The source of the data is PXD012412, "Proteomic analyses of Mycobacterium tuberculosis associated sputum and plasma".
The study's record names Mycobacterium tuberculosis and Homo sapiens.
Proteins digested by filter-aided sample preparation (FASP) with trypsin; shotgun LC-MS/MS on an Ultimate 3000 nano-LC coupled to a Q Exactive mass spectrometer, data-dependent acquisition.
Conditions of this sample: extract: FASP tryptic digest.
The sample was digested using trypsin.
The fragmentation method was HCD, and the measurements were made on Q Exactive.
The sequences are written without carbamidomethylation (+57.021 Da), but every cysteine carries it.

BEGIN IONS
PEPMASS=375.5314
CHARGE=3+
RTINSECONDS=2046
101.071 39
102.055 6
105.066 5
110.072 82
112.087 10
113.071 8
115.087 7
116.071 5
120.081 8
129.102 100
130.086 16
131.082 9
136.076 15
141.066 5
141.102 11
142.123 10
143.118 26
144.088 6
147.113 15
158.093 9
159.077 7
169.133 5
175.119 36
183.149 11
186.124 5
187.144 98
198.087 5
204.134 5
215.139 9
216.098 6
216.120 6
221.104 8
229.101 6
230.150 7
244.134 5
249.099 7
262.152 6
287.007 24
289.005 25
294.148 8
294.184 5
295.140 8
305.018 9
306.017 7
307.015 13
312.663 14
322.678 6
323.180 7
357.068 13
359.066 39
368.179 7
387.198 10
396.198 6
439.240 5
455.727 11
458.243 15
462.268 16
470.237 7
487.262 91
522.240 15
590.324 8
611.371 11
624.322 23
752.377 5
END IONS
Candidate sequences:
* TIASQHPNTR | confident, 99%
PTMs: none | Error: -0.9 ppm | Bond coverage: 5 of 9 | Species: Homo sapiens | Neutral mass: 1123.572 Da | Order taken from the database: T1-I2, A3-S4, P7-T9
Ion assignments:
immonium Q 101.071
immonium H 110.072
immonium R-17 112.087
y1-17 158.093
y1 175.119
a2 187.144
b2 215.139
y4^2+ 244.134
y5^2+ 312.663
y6-17^2+ 368.179
y8^2+ 455.727
y4-17 470.237
y4 487.262
y5 624.322
y6 752.377